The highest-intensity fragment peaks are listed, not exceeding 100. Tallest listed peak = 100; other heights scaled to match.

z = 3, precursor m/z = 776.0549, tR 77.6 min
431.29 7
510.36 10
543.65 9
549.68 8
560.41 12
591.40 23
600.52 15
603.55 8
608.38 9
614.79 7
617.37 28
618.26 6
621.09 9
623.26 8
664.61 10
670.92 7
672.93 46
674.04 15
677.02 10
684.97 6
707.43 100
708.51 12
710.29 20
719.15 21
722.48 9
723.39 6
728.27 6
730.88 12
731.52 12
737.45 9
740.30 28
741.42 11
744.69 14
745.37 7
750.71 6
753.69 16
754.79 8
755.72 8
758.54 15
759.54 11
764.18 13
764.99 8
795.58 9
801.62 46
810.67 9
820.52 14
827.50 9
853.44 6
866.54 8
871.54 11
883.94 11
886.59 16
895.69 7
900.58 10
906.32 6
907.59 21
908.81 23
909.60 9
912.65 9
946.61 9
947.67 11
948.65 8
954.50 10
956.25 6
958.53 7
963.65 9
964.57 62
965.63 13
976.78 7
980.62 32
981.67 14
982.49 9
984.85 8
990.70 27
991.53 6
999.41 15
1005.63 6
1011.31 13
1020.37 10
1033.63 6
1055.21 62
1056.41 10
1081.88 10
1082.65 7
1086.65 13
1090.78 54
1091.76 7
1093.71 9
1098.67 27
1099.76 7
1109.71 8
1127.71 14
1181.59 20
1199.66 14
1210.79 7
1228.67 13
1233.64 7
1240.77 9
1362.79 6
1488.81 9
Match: WTAGPNIMQVTYGSLFENVAK (confidence 99%)
Modifications: none | Theoretical neutral mass: 2325.1464 Da | Protein: Long-chain acyl-CoA synthetase (SAMN02745229_02182, A0A1M5ZE16) | Protein positions: 23-43 | Stretches of unproven order: W1-T2, P5-I7, G13-S14
Fragment assignments:
mz,ion
431.29,y4
560.41,y5
600.52,b11^2
614.79,y11^2
664.61,y12^2
672.93,b12-H2O^2
707.43,y6
708.51,y6 M+1
722.48,b7-H2O
740.30,b7
741.42,b7 M+1
801.62,b15-H2O^2
810.67,b15^2
820.52,y7
853.44,b8-H2O
871.54,b8
883.94,b16^2
907.59,y8 or y16^2
956.25,y17^2
964.57,y9
965.63,y9 M+1
984.85,y18^2
999.41,b9
1005.63,b18^2
1020.37,y19^2
1055.21,b19^2
1090.78,b20^2
1098.67,b10
1099.76,b10 M+1
1127.71,y10
1199.66,b11
1228.67,y11
1362.79,b12

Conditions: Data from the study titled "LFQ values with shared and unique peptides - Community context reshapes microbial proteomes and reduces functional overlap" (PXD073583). Synthetic consortia of gut-derived bacteria were grown as single cultures, pairwise cultures and four-member communities in YCFA medium with wheat straw fiber or fructose as the carbon source. Proteomes of cell pellets and supernatants were profiled to test how community partners, versus carbon source, shape each species' protein abundance and functional overlap. Recorded for this sample: medium: YCFA medium. Cleavage enzyme: trypsin. Fragmentation method: CID. Fragment masses are of low resolution, good to about 0.5 m/z.